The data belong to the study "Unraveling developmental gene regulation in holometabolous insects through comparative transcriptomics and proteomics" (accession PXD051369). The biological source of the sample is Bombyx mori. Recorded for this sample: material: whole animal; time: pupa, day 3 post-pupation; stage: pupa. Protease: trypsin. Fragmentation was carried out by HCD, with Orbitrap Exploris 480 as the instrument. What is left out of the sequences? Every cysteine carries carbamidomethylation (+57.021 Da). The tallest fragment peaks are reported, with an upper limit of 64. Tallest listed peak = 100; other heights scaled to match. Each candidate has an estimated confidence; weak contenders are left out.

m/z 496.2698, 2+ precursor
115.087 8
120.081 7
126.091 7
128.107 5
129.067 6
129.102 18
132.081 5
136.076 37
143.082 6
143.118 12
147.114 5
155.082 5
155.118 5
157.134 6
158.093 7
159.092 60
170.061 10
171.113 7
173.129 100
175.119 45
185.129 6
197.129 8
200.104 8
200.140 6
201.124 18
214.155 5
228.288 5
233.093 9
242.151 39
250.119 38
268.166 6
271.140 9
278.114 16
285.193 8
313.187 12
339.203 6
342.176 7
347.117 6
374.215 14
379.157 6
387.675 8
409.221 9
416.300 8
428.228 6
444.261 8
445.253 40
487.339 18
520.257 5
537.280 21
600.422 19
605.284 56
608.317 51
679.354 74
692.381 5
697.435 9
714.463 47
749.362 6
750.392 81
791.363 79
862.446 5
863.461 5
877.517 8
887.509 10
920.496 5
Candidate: AGLAAAQAYR 99%
Elemental formula: C43H70N14O13
Monoisotopic mass: 990.5247 Da
Mass error: +0.4 ppm
Intensity explained: 36%
Backbone bonds with an ion: 8 of 9
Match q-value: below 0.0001
Observed mass: 990.525 Da
Order not fixed by the main ion series: A8-Y9
Assigned peaks:
750.392 y7
679.354 y6
608.317 y5
175.119 y1
242.151 b3
136.076 Imm-Y
537.280 y4
313.187 b4
271.140 internal-AAQ
409.221 y3
285.193 a4
342.176 internal-AAAQ
158.093 y1-NH3
129.067 b2
214.155 a3
920.496 y9
520.257 y4-NH3
Probably co-isolated: TVWCAGAAR, 2+, precursor 496.25. Ions: b2 201.124, y4 374.215, y5 445.253, y6 605.284, y7 791.363